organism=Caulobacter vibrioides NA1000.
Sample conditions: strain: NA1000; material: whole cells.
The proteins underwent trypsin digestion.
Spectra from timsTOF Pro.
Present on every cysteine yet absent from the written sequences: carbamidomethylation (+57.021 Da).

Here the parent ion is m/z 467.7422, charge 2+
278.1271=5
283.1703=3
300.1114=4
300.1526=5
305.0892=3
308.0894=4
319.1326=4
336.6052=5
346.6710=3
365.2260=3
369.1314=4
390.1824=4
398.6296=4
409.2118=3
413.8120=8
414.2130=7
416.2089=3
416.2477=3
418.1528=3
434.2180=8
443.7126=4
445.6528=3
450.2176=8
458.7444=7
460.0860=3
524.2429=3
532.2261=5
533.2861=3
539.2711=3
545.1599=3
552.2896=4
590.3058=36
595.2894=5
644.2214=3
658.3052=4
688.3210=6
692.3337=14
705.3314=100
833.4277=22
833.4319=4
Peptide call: TKDGVVCR
Conf.: confident
PTMs: only the fixed ones
Formula: C37H67N13O13S
Monoisotopic mass: 933.4702 Da
Error: -0.4 ppm
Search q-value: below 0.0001
Species: Caulobacter vibrioides
Order not fixed by the main ion series: V6-R8
Matched peaks:
416.21: y3-H2O+
434.22: y3+
533.29: y4+
590.31: y5+
705.33: y6+
833.43: y7+